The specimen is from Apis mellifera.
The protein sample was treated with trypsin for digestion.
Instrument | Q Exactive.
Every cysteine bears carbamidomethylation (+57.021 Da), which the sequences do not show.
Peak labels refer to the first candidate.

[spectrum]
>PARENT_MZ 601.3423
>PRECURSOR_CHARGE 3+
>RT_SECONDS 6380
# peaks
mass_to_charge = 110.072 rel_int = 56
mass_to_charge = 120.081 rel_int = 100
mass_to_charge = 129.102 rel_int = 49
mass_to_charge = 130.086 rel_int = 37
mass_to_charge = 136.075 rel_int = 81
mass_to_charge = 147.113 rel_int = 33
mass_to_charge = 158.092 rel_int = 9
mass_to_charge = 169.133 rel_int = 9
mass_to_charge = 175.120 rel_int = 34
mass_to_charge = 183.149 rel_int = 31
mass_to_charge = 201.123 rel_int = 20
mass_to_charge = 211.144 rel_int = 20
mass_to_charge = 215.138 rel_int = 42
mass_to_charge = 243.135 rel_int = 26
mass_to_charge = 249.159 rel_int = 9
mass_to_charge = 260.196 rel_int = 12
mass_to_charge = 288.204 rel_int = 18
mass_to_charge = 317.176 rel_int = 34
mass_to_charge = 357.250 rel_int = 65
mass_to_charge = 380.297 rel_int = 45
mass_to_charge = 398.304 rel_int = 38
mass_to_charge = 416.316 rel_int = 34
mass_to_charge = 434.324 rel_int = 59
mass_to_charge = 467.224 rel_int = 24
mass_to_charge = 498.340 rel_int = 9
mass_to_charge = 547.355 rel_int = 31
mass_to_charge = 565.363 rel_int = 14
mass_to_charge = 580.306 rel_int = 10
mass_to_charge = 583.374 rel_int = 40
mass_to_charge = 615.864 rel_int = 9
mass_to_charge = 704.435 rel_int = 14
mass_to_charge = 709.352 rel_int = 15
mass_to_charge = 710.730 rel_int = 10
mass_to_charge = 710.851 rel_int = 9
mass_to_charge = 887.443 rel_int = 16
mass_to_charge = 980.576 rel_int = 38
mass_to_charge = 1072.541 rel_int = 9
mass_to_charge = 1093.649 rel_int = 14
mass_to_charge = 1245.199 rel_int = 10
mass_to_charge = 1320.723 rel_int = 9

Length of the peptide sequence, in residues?
Residue count: 15.

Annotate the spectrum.
110.072: Imm-H | 120.081: Imm-F | 129.102: y1-H2O | 130.086: y1-NH3 | 136.075: Imm-Y | 147.113: y1 | 183.149: internal-LP-CO | 201.123: internal-SL | 211.144: internal-LP | 215.138: a2 | 243.135: b2 | 260.196: y2 | 357.250: y3 | 467.224: internal-SLEH | 615.864: y10^2 | 704.435: y6 | 709.352: b6 | 980.576: y8

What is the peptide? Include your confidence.
IESLEHIYLFSLPIK
Confidence in the match: confident

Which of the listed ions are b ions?
b2 and b6.

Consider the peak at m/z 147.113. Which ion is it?
The ion y1 accounts for m/z 147.113: the last residue (K), charge 1+.

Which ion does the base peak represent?
mz=120.081; ion=Imm-F; description=the immonium ion of phenylalanine

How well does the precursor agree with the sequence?
The computed m/z is 601.3415; the error is therefore +1.4 ppm.